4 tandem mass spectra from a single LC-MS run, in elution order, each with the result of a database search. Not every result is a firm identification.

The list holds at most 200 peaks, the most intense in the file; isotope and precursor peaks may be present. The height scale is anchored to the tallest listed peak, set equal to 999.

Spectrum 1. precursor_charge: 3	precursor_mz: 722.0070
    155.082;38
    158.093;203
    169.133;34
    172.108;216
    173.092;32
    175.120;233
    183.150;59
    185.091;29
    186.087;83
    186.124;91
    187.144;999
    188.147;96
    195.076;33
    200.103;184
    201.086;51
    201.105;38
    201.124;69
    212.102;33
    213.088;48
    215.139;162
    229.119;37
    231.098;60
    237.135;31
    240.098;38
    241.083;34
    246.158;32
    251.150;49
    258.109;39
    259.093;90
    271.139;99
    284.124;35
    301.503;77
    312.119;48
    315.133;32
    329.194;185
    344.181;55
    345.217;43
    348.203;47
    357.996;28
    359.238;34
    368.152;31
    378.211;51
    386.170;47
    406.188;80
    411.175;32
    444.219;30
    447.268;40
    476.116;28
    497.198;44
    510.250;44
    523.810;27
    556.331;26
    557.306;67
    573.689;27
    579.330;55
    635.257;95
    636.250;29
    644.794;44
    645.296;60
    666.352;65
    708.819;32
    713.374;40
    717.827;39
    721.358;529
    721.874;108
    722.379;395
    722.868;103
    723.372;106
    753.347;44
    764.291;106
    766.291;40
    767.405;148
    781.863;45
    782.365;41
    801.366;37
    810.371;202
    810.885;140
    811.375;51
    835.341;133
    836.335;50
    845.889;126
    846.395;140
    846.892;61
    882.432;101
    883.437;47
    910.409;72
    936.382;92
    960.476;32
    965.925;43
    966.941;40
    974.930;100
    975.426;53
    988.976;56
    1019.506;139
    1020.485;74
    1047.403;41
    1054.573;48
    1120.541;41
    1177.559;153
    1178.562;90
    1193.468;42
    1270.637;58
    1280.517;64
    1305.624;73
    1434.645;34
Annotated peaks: 158.093 (y1-NH3), 173.092 (int. EA-CO), 175.120 (y1), 186.087 (int. QG), 187.144 (a2), 188.147 (a2 isotope), 201.086 (int. EA), 215.139 (b2), 231.098 (int. EE-CO), 240.098 (int. EQ-H2O), 241.083 (int. EE-H2O), 246.158 (y2), 258.109 (int. EQ), 259.093 (int. EE), 344.181 (b3), 359.238 (y3), 386.170 (int. GAEQ), 510.250 (y9 2+), 579.330 (y5), 644.794 (y12-NH3 2+), 645.296 (y12-NH3 2+ isotope), 666.352 (y6), 708.819 (y13-H2O 2+), 717.827 (y13 2+), 753.347 (y14 2+), 767.405 (y7), 781.863 (y15 2+), 782.365 (y15 2+ isotope), 801.366 (y16-H2O 2+), 810.371 (y16 2+), 845.889 (y17 2+), 846.395 (y17 2+ isotope), 846.892 (y17 2+ 2nd isotope), 882.432 (y8), 883.437 (y8 isotope), 910.409 (y18 2+), 965.925 (y19-H2O 2+), 974.930 (y19 2+), 975.426 (y19 2+ isotope), 1019.506 (y9), 1120.541 (y10), 1177.559 (y11), 1178.562 (y11 isotope), 1305.624 (y12), 1434.645 (y13)
Likeliest peptide: TIEEAGGAEQGTHDTSGYLAR as its M+1 isotope
How sure: confident

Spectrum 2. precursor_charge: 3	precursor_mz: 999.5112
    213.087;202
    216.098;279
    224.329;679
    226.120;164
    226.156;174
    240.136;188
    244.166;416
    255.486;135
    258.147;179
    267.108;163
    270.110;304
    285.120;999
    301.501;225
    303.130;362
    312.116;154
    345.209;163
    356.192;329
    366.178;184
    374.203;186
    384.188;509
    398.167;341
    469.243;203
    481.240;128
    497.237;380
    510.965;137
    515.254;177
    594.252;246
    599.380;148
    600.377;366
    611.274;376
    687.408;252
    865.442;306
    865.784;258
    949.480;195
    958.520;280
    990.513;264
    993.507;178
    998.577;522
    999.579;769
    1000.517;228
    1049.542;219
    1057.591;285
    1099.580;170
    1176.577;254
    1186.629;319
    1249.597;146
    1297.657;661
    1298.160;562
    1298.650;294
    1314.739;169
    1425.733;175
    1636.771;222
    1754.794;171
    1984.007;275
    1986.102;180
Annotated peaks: 216.098 (b3), 226.156 (y2-H2O), 240.136 (int. PAA), 244.166 (y2), 258.147 (int. KE), 270.110 (int. PGN(deam)), 285.120 (b4-H2O), 303.130 (b4), 345.209 (y3), 384.188 (b5-H2O), 398.167 (int. PGN(deam)Q), 481.240 (b6-H2O), 497.237 (int. PGN(deam)QV), 687.408 (y7), 958.520 (y10), 993.507 (prec-NH3 3+), 1049.542 (y21 2+), 1057.591 (y11), 1186.629 (y12), 1297.657 (y26 2+), 1298.160 (y26 2+ isotope), 1314.739 (y13)
Likeliest peptide: SAGSVPGN(deam)QVNPAAVEAMKEVGVDISAATPK as its M+1 isotope
How sure: tentative
Other candidates: SAGSVPGNQVN(deam)PAAVEAMKEVGVDISAATPK as its M+1 isotope (doubtful); SAGSVPGNQ(deam)VNPAAVEAMKEVGVDISAATPK as its M+1 isotope (doubtful)

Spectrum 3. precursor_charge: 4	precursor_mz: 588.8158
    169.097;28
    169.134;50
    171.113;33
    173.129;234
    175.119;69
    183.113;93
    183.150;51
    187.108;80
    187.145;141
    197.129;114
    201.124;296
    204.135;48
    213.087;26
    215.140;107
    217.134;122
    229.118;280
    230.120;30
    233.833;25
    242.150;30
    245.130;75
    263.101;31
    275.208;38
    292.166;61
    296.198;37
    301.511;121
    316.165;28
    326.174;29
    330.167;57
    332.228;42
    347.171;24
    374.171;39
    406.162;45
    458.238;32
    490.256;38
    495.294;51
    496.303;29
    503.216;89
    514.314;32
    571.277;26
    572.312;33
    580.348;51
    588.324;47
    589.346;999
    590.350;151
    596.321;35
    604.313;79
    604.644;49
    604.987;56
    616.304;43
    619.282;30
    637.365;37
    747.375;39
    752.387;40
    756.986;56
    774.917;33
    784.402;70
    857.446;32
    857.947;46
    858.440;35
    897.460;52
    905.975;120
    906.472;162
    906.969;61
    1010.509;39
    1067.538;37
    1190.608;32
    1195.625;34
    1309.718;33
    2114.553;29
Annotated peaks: 187.108 (y1-NH3), 187.145 (a2), 197.129 (b2-H2O), 204.135 (y1), 215.140 (b2), 296.198 (b3-H2O), 326.174 (int. EVP), 330.167 (int. TVE), 332.228 (y2), 374.171 (int. PFE), 406.162 (int. FEE), 495.294 (y3), 503.216 (int. PFEE), 604.313 (y15 3+), 604.644 (y15 3+ isotope), 637.365 (y5), 752.387 (y6), 857.446 (y14 2+), 857.947 (y14 2+ isotope), 897.460 (b8-H2O), 905.975 (y15 2+), 906.472 (y15 2+ isotope), 906.969 (y15 2+ 2nd isotope), 1067.538 (y9), 1195.625 (y10)
Likeliest peptide: LTVEVPFEELKDSLDAAYKK(cam)
How sure: doubtful
Other candidates: LTVEVPFEELKDSLDAAYK(cam)K (doubtful)
These differ only in where the modification sits.

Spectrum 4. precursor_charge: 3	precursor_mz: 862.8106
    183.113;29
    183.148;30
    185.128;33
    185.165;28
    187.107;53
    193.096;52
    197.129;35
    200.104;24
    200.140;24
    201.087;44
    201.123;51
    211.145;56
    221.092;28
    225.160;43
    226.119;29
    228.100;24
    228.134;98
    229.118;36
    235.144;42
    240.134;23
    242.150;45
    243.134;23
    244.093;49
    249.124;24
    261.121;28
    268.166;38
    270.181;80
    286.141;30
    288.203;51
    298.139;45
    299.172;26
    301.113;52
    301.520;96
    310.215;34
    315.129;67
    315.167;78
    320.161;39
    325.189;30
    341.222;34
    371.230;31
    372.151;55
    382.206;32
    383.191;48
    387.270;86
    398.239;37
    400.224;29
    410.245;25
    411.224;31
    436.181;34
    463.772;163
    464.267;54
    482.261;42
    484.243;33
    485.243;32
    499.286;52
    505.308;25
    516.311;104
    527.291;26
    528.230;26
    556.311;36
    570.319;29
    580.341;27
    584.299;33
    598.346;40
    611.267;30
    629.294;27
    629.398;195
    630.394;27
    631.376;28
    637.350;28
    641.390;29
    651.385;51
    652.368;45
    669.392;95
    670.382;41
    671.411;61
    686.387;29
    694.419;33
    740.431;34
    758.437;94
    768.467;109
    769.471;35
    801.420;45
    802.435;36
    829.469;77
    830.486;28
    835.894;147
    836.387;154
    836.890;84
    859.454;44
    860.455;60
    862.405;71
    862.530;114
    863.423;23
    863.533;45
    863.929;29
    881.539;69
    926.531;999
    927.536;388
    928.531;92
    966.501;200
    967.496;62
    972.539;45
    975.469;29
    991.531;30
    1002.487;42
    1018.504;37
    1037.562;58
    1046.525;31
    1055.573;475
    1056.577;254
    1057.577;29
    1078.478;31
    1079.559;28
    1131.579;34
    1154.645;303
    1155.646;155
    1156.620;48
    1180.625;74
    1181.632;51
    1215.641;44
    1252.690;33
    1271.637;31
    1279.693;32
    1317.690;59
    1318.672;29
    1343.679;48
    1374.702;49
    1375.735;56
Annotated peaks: 270.181 (b3), 288.203 (y2), 398.239 (b4), 482.261 (b5-NH3), 499.286 (b5), 556.311 (b6), 651.385 (b7-H2O), 652.368 (b7-NH3), 669.392 (b7), 768.467 (b8), 769.471 (b8 isotope), 881.539 (b9), 1252.690 (b14)
Likeliest peptide: AVVQTGIVIAGADGYVEPAELEIIR as its M+3 isotope
How sure: leaning

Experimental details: Sample organism: Streptomyces peucetius subsp. caesius. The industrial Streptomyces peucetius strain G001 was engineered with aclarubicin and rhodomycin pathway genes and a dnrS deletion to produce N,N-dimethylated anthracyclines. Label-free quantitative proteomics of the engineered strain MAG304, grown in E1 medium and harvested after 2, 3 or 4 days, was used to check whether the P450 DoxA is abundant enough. Biomass lysed in SDS buffer, chloroform-methanol precipitation, RapiGest, DTT/iodoacetamide, trypsin digestion, StageTip C18 desalting; nanoLC (HSS T3 C18) on Q Exactive HF, positive DDA, MaxQuant LFQ. For digestion, trypsin was used. Instrument: Q Exactive HF (fragmentation by HCD).